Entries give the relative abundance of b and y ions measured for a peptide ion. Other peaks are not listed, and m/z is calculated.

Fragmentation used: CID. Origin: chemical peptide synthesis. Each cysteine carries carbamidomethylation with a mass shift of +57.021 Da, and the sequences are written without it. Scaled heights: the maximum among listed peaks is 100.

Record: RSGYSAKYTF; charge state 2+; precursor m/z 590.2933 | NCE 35
267.134 <25> <y2>, 301.162 <2> <b3>, 315.168 <4> <y5 2+>,
375.698 <3> <b7 2+>, 430.197 <8> <y3>, 440.216 <3> <y7 2+>,
457.230 <58> <b8 2+>, 464.225 <12> <b4>, 507.754 <94> <b9 2+>,
551.257 <14> <b5>, 558.292 <12> <y4>, 622.294 <42> <b6>,
629.329 <2> <y5>, 716.361 <2> <y6>, 750.389 <100> <b7>,
913.453 <48> <b8>, 1023.478 <2> <y9>

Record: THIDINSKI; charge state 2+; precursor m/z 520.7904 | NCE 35
239.114 <66> <b2>, 260.197 <7> <y2>, 347.229 <4> <y3>,
352.198 <30> <b3>, 391.196 <1> <b7 2+>, 455.243 <11> <b8 2+>,
461.272 <9> <y4>, 467.225 <18> <b4>, 470.267 <31> <y8 2+>,
574.356 <16> <y5>, 580.309 <15> <b5>, 689.383 <41> <y6>,
694.352 <17> <b6>, 781.384 <30> <b7>, 802.467 <100> <y7>,
909.479 <9> <b8>

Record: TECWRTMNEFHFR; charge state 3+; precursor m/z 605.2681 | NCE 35
175.119 <2> <y1>, 230.127 <2> <y3 2+>, 231.098 <6> <b2>,
303.661 <3> <y4 2+>, 322.187 <4> <y2>, 368.182 <1> <y5 2+>,
391.128 <3> <b3>, 417.682 <3> <b6 2+>, 425.204 <2> <y6 2+>,
459.246 <11> <y3>, 483.202 <4> <b7 2+>, 490.724 <3> <y7 2+>,
540.224 <3> <b8 2+>, 541.248 <7> <y8 2+>, 577.208 <22> <b4>,
619.298 <6> <y9 2+>, 678.279 <2> <b10 2+>, 712.338 <25> <y10 2+>,
733.309 <4> <b5>, 735.357 <5> <y5>, 746.808 <2> <b11 2+>,
792.353 <100> <y11 2+>, 820.343 <2> <b12 2+>, 834.356 <3> <b6>,
849.400 <10> <y6>, 856.875 <3> <y12 2+>, 965.397 <3> <b7>,
980.441 <1> <y7>, 1079.440 <2> <b8>, 1081.488 <6> <y8>,
1208.482 <1> <b9>

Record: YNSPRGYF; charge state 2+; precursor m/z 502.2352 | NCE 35
166.086 <20> <y1>, 278.114 <72> <b2>, 320.166 <2> <y5 2+>,
329.150 <2> <y2>, 363.682 <4> <y6 2+>, 365.146 <16> <b3>,
419.696 <35> <b7 2+>, 420.704 <8> <y7 2+>, 462.198 <7> <b4>,
542.272 <4> <y4>, 639.325 <39> <y5>, 675.321 <6> <b6>,
726.357 <100> <y6>, 838.384 <28> <b7>, 840.400 <7> <y7>

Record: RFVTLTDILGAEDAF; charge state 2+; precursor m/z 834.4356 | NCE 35
352.150 <3> <y3>, 403.245 <8> <b3>, 417.229 <1> <b7 2+>,
473.771 <2> <b8 2+>, 481.193 <9> <y4>, 504.293 <4> <b4>,
530.313 <3> <b9 2+>, 552.230 <4> <y5>, 558.824 <12> <b10 2+>,
594.343 <15> <b11 2+>, 609.251 <18> <y6>, 617.377 <14> <b5>,
658.864 <6> <b12 2+>, 716.378 <48> <b13 2+>, 718.425 <14> <b6>,
722.336 <30> <y7>, 751.896 <65> <b14 2+>, 946.536 <56> <b8>,
950.447 <5> <y9>, 1051.494 <8> <y10>, 1059.620 <100> <b9>,
1116.641 <15> <b10>, 1164.578 <3> <y11>, 1187.678 <43> <b11>,
1265.626 <5> <y12>, 1316.721 <15> <b12>, 1431.748 <4> <b13>

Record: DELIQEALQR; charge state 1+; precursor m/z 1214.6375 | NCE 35
358.161 <1> <b3>, 487.299 <13> <y4>, 599.304 <2> <b5>,
616.341 <2> <y5>, 728.346 <3> <b6>, 744.400 <2> <y6>,
799.383 <5> <b7>, 857.484 <3> <y7>, 912.467 <3> <b8>,
970.568 <38> <y8>, 1040.526 <1> <b9>, 1099.611 <100> <y9>